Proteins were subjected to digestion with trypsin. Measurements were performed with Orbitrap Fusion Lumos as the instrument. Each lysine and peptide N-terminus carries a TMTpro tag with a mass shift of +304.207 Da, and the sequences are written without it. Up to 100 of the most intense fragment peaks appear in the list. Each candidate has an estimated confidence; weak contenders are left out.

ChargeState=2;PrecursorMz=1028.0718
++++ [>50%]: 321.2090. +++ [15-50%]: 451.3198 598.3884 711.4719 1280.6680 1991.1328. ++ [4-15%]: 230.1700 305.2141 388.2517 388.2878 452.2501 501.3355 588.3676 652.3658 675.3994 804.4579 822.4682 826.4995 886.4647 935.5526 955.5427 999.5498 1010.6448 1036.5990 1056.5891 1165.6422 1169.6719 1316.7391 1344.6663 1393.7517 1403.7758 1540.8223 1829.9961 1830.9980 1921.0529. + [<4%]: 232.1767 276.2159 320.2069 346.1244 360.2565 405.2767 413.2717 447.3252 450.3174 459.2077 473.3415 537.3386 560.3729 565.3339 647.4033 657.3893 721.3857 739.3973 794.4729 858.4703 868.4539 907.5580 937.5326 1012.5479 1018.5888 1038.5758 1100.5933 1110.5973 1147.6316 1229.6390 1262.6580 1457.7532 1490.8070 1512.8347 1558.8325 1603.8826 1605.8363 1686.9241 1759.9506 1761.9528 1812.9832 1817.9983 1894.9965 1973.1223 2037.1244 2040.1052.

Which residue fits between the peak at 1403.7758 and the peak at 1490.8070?
Measured gap 87.0312 versus residue mass 87.0320: a match to serine (S).

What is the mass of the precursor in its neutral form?
Using (m/z − 1.00728) × 2, the mass is 2054.129 Da.

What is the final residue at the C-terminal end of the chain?
K, that is, lysine.

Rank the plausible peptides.
M(ox)LSSFLTEDLFK
Match confidence: 99%

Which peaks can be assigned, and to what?
451.3198 = y1 | 598.3884 = y2 | 711.4719 = y3 | 826.4995 = y4 | 955.5427 = y5 | 1056.5891 = y6 | 1169.6719 = y7 | 1316.7391 = y8 | 1403.7758 = y9 | 1490.8070 = y10 | 1603.8826 = y11 | 452.2501 = b1 | 565.3339 = b2 | 652.3658 = b3 | 739.3973 = b4 | 886.4647 = b5 | 999.5498 = b6 | 1100.5933 = b7 | 1229.6390 = b8 | 1344.6663 = b9 | 1457.7532 = b10 | 937.5326 = y5-H2O | 1038.5758 = y6-H2O | 501.3355 = b2-CH4SO | 588.3676 = b3-CH4SO | 675.3994 = b4-CH4SO | 721.3857 = b4-H2O | 822.4682 = b5-CH4SO | 868.4539 = b5-H2O | 935.5526 = b6-CH4SO | 1036.5990 = b7-CH4SO | 1165.6422 = b8-CH4SO | 1280.6680 = b9-CH4SO | 1393.7517 = b10-CH4SO | 1540.8223 = b11-CH4SO | 537.3386 = a2 | 858.4703 = a5 | 346.1244 = internal TED | 459.2077 = internal LTED | 305.2141 = intact tag

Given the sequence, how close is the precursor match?
Compared with the calculated m/z (1028.0700), the error amounts to +1.7 ppm.

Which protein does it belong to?
Aminopeptidase N (Anpep, P97449), residues 485 to 496.